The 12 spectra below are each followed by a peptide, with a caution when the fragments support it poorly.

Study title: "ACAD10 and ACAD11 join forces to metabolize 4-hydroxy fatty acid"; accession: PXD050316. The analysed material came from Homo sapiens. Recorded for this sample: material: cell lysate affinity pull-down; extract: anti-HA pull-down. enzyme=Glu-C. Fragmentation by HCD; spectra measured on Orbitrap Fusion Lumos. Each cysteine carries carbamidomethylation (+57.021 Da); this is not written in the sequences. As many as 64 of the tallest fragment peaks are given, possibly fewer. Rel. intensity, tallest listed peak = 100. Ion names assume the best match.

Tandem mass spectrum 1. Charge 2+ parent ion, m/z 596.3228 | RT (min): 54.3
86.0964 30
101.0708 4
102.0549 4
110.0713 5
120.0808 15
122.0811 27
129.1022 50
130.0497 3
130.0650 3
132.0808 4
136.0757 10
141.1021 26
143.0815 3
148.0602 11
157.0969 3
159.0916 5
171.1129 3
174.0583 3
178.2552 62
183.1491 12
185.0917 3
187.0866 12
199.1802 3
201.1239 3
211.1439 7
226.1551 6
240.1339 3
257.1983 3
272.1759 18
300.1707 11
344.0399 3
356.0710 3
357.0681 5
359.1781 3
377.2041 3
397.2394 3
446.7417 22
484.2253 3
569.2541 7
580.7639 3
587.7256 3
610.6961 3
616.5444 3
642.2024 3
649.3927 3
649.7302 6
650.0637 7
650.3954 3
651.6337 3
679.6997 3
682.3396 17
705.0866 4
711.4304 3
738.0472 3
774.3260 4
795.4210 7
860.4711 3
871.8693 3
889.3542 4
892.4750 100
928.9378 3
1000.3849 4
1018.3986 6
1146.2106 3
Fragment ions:
569.2541 y5
682.3396 y6
795.4210 y7
892.4750 y8
300.1707 b2
272.1759 a2
86.0964 L/I immonium
101.0708 Q immonium
159.0916 W immonium
Best candidate: LWPLLLSAQE plus a sodium ion in place of a proton (+21.982 Da), site not determined (weak, 40%) or none of these (weak, 60%)

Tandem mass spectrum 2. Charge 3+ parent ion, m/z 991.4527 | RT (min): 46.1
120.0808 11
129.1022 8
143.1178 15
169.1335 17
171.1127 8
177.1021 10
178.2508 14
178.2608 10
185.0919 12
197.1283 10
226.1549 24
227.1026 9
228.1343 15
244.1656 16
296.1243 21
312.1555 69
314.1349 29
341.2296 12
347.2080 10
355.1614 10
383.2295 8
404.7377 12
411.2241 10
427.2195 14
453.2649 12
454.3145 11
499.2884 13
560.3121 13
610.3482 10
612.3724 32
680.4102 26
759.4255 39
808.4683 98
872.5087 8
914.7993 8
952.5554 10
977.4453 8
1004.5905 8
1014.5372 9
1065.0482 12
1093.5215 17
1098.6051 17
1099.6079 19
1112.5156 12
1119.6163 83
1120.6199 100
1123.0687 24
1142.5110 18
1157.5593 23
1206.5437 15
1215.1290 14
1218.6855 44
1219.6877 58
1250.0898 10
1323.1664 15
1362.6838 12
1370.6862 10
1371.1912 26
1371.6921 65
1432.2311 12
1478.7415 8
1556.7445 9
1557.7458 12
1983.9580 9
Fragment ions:
1157.5593 y12
197.1283 b2
411.2241 b4
169.1335 a2
383.2295 a4
120.0808 F immonium
Best candidate: VPVDEWFCPECAAPGVVLAADAGPVSEE isolated at M+1 (weak, 40%) or none of these (weak, 60%)

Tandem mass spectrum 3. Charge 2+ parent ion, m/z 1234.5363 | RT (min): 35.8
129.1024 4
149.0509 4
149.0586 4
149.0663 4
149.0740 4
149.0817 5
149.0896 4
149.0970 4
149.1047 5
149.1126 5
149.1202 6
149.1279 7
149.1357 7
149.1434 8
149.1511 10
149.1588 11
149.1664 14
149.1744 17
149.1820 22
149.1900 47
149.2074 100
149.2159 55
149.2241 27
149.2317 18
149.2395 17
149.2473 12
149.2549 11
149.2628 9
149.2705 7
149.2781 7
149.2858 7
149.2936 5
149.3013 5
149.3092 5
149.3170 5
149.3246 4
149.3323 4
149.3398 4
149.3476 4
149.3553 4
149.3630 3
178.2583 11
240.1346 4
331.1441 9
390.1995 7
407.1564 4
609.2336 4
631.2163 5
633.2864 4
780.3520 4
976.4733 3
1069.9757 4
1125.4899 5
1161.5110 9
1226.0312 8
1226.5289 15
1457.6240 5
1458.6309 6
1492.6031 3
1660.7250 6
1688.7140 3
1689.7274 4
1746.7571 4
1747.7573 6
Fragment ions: no assignments
Best candidate: no peptide assigned

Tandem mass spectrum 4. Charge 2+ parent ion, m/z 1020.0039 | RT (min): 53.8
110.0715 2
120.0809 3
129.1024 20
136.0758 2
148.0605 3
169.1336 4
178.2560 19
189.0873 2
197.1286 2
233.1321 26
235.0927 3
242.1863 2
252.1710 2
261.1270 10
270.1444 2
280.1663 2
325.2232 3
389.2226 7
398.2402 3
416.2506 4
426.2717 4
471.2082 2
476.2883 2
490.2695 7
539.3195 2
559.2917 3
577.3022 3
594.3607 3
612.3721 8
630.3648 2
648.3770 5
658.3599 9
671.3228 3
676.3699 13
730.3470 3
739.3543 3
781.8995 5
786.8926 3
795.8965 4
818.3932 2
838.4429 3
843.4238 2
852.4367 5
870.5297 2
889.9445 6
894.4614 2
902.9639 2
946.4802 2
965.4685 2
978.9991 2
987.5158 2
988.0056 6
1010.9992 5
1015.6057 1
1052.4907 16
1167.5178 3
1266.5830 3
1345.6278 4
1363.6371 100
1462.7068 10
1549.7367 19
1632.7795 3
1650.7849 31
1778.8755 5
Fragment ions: no assignments
Best candidate: no reliable match

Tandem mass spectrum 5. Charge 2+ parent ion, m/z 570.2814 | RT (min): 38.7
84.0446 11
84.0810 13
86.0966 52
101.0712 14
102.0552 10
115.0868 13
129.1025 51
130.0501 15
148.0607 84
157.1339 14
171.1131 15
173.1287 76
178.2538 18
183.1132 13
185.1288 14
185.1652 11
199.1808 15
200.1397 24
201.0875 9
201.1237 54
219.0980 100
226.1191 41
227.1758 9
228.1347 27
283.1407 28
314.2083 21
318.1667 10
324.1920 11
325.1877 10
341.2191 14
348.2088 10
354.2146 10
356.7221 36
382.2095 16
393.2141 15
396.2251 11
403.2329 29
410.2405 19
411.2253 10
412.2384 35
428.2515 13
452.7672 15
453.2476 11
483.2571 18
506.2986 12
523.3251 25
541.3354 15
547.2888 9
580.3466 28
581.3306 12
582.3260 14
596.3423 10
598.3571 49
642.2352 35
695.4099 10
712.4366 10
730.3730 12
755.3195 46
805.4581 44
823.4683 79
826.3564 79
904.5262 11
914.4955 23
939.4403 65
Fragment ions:
148.0607 y1
642.2352 y5
755.3195 y6
826.3564 y7
939.4403 y8
201.1237 b2
314.2083 b3
130.0501 y1-H2O
183.1132 b2-H2O
695.4099 b7-H2O
823.4683 b8-H2O
173.1287 a2
84.0446 E-H2O immonium
86.0966 L/I immonium
101.0712 Q immonium
102.0552 E immonium
Best candidate: SLLALSQQEE, carrying a sodium ion in place of a proton (+21.982 Da) at an undetermined site (strong, 90%)
Protein: U3 small nucleolar RNA-associated protein 14 homolog A (UTP14A, Q9BVJ6) | Organism: Homo sapiens

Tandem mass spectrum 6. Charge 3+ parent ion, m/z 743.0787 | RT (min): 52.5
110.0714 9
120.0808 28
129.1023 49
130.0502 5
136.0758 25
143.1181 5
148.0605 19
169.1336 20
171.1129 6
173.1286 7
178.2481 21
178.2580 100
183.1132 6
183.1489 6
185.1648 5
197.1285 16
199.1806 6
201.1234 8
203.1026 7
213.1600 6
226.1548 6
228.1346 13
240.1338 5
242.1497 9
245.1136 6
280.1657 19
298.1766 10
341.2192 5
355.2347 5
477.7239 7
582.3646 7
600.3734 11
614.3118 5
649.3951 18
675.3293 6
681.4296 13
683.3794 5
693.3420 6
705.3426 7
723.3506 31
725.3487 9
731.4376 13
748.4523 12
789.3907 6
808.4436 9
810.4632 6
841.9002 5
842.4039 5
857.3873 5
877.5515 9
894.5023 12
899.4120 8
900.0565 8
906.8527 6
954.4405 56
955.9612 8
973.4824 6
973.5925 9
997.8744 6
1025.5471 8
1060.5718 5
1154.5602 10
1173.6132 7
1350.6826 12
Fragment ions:
148.0605 y1
857.3873 y8
954.4405 y9
1154.5602 y11
1350.6826 y13
242.1497 b2
355.2347 b3
582.3646 b5
681.4296 b6
877.5515 b8
130.0502 y1-H2O
Best candidate: LQLVQVPVPVTVPVATTSVEE with a sodium ion in place of a proton (+21.982 Da); the site is not settled (weak, 40%) or none of these (weak, 60%)

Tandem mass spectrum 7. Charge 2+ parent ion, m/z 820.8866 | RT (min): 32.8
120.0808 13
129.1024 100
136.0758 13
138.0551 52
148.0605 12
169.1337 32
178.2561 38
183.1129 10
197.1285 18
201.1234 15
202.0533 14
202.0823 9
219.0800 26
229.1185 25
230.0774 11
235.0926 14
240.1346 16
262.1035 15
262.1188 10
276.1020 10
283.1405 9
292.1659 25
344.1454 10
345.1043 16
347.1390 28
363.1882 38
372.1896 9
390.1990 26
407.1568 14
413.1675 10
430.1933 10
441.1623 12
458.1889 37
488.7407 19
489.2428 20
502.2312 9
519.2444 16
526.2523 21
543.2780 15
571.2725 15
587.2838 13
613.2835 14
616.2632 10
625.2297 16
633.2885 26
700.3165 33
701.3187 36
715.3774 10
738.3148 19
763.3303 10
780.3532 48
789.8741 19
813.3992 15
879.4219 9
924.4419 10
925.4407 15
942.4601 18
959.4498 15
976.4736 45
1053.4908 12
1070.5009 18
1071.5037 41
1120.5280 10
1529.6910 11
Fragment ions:
148.0605 y1
235.0926 y2
363.1882 y3
526.2523 y4
613.2835 y5
813.3992 y7
1070.5009 y9
229.1185 b2
344.1454 b3
458.1889 b4
571.2725 b5
700.3165 b6
441.1623 b4-NH3
201.1234 a2
430.1933 a4
543.2780 a5
345.1043 internal DN(deam)N
136.0758 Y immonium
Best candidate: IDN(deam)NIEQISSYKSE (strong, 90%) or IDNN(deam)IEQISSYKSE (very weak, 5%)
Molecular formula: C69H109N17O29 | Explained intensity: 26% | Protein: Keratin, type I cytoskeletal 10 (KRT10, P13645) | Organism: Homo sapiens

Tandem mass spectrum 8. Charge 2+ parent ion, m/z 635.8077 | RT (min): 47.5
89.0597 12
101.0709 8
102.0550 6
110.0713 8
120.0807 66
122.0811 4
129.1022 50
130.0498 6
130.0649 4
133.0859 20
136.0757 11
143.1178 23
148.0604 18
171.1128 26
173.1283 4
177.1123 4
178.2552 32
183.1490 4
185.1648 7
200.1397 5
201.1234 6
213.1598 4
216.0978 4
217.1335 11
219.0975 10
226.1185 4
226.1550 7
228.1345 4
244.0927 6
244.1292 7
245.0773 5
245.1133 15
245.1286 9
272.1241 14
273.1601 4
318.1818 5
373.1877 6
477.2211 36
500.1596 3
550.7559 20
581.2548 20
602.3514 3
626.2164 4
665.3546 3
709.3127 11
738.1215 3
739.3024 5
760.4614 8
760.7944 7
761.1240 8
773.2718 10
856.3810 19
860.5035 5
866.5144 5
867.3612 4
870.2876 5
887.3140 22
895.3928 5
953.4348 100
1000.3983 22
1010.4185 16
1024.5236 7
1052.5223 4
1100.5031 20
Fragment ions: no assignments
Best candidate: unidentified

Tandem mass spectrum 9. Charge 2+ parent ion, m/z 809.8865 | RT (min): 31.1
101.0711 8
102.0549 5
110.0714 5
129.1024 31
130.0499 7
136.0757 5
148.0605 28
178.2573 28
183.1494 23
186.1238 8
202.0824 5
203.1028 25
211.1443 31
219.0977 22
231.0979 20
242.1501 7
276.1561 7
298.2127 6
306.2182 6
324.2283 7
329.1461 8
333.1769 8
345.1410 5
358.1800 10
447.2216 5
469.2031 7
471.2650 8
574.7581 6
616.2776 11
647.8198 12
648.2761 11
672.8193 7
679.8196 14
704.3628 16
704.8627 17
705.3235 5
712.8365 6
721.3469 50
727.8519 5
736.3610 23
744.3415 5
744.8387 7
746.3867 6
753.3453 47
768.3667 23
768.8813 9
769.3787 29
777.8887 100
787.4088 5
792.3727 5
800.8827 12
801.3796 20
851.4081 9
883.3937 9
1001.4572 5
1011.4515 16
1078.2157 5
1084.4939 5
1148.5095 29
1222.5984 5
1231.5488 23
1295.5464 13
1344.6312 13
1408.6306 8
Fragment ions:
148.0605 y1
276.1561 y2
333.1769 y3
447.2216 y4
746.3867 y6
883.3937 y7
1011.4515 y8
1148.5095 y9
574.7581 y9^2
1295.5464 y10
648.2761 y10^2
1408.6306 y11
753.3453 y12^2
211.1443 b2
324.2283 b3
471.2650 b4
736.3610 b12^2
130.0499 y1-H2O
1231.5488 y10-CH4SO
616.2776 y10-CH4SO^2
1344.6312 y11-CH4SO
721.3469 y12-CH4SO^2
744.3415 y12-H2O^2
744.8387 y12-NH3^2
306.2182 b3-H2O
1222.5984 b10-CH4SO
727.8519 b12-NH3^2
183.1494 a2
777.8887 precursor-CH4SO^2
800.8827 precursor-H2O^2
801.3796 precursor-NH3^2
358.1800 internal PIM(ox)
101.0711 Q immonium
102.0549 E immonium
110.0714 H immonium
Best candidate: LPIM(ox)HQDWLNGKE and a sodium ion in place of a proton (+21.982 Da), position not fixed by the fragments (strong, 90%)

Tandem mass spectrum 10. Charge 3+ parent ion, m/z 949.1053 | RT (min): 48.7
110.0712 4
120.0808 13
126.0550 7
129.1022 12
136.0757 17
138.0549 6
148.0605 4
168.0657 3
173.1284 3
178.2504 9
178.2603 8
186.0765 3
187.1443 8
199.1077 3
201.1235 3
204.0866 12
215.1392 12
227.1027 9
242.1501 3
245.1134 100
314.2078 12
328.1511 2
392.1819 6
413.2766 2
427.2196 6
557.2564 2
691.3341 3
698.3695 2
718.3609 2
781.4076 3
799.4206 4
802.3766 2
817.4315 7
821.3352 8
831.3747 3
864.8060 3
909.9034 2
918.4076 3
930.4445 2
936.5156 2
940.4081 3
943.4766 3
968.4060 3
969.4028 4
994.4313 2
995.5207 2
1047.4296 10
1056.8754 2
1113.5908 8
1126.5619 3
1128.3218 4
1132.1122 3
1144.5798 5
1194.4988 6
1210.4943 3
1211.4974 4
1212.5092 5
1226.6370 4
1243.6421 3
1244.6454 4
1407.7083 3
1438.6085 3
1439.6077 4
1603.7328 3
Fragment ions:
148.0605 y1
245.1134 y2
392.1819 y3
1212.5092 y11
1438.6085 y13
215.1392 b2
314.2078 b3
413.2766 b4
817.4315 b8
1144.5798 b11
1243.6421 b12
227.1027 y2-H2O
1194.4988 y11-H2O
698.3695 b7-H2O
799.4206 b8-H2O
1126.5619 b11-H2O
187.1443 a2
199.1077 internal TP
328.1511 internal ETP
427.2196 internal PTEV
120.0808 F immonium
136.0757 Y immonium
1244.6454 b12 isotope
1439.6077 y13 isotope
Best candidate: TLVVSSETPTEVYPEPSTSTTMDFPE isolated at M+1 (strong, 90%)
Molecular formula: C124H190N26O48S | Explained intensity: 59% | Protein: Protein SON (SON, P18583) | Organism: Homo sapiens

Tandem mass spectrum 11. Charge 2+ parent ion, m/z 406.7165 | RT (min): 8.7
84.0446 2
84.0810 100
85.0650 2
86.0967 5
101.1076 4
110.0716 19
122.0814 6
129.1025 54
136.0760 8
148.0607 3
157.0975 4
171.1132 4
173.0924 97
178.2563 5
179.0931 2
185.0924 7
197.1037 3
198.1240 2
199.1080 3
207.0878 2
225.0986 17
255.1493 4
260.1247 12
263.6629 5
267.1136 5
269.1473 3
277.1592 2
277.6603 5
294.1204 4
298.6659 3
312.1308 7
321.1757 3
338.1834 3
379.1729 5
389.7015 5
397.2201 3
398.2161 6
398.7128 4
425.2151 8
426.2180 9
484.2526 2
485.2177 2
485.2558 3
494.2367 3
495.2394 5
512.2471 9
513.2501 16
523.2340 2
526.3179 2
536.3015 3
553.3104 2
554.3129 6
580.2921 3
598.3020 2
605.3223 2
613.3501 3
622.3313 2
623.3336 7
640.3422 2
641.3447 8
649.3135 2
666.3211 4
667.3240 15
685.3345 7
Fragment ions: no assignments
Best candidate: no confident match

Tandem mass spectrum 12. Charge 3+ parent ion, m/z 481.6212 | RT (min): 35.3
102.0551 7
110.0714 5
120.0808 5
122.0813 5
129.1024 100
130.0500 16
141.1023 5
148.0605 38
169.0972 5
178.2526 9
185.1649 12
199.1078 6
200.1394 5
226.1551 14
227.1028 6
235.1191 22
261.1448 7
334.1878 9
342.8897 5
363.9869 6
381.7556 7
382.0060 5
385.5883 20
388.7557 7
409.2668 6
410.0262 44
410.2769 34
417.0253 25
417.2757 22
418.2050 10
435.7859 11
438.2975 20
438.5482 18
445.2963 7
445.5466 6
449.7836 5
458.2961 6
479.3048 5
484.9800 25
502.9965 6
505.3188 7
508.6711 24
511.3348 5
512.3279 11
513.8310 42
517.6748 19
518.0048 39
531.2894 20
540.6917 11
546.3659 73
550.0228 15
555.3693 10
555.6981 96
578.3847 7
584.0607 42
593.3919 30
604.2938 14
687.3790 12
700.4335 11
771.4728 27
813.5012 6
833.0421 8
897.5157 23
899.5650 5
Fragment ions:
418.2050 y3
531.2894 y4
687.3790 y6
897.5157 y8
813.5012 b8
185.1649 a2
110.0714 H immonium
Best candidate: VLPHVPLGVIQRD (strong, 90%)
Molecular formula: C66H111N19O17 | Explained intensity: 8% | Protein: Lipid droplet-regulating VLDL assembly factor AUP1 (AUP1, Q9Y679) | Organism: Homo sapiens